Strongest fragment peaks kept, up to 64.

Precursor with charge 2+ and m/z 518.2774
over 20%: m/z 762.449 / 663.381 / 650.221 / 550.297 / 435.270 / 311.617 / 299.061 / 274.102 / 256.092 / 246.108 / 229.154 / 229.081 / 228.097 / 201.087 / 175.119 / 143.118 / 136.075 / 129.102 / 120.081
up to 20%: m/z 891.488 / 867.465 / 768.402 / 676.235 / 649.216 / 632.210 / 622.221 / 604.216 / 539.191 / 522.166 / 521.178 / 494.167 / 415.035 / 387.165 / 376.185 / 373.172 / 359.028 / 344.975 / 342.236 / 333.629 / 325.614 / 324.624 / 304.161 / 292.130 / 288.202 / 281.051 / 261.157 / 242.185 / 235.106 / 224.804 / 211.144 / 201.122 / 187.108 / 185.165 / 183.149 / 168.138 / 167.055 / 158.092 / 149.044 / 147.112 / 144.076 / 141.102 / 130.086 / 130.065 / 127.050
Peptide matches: {"[+57.0215]-SEVLDFIR": "80%", "SE[+57.0215]VLDFIR": "5%"}
From protein: 26S proteasome non-ATPase regulatory subunit 6 homolog (RPN7, Q93Y35) | Taxon: Arabidopsis thaliana
Peak assignments, assuming the first: immonium F = 120.081 | y1-NH3 = 158.092 | y1 = 175.119 | a2 = 246.108 | b2-H2O = 256.092 | b2 = 274.102 | y2 = 288.202 | b3 = 373.172 | internal LDF = 376.185 | y3 = 435.270 | y4 = 550.297 | y5 = 663.381 | y6 = 762.449 | y7 = 891.488

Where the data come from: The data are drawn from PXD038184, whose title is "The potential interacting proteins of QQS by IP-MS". Sampled organism(s): Arabidopsis thaliana. The study looks for proteins that interact with QQS during Arabidopsis pollen development. Anther proteins from wild type and from plants overexpressing tagged QQS (35S:QQS-Flag or 35S:QQS-GFP) at flower stages 12-15 were immunoprecipitated with anti-Flag or GFP-Trap beads and analysed by mass spectrometry. Sample conditions: material: anthers; time: flower stage 12-15; extract: immunoprecipitate. enzyme=trypsin. Spectra were recorded on LTQ using HCD fragmentation.